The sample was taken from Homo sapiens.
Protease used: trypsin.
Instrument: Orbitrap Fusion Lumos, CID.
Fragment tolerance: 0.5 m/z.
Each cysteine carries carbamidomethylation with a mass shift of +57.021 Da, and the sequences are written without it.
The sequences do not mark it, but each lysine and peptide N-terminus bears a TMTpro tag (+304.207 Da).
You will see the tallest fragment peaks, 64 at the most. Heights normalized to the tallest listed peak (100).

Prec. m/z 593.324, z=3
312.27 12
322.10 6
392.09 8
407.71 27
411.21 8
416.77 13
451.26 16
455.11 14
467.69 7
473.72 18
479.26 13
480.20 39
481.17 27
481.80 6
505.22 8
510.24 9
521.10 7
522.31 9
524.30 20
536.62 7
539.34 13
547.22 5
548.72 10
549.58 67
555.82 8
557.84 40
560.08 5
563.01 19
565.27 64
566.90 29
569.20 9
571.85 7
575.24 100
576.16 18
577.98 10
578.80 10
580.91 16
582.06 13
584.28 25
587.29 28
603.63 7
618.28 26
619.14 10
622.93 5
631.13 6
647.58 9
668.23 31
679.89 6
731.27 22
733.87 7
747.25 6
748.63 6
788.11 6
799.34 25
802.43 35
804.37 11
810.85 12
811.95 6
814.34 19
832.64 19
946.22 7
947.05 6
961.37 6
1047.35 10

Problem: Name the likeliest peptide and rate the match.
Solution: EALLTFMEQVHR
ID confidence: 99%

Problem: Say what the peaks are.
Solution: y3 +VHR 411.21, y4 +Q 539.34, y5 +E 668.23, y6 +M 799.34, y7²⁺ +F 473.72, y8 +T 1047.35, y8²⁺ 524.30, y9²⁺ +L 580.91, b2 +EA 505.22, b3 +L 618.28, b4 +L 731.27, b7²⁺ +TFM 555.82, b10²⁺ +EQV 733.87, b11²⁺ +H 802.43, y9-H2O²⁺ 571.85, b5-H2O 814.34, p-H2O³⁺ 587.29, b3 13C 619.14

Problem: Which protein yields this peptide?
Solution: Adipocyte enhancer-binding protein 1 (AEBP1, Q8IUX7), residues 895 to 906.

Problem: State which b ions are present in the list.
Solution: b2, b3, b4, b7, b10 and b11.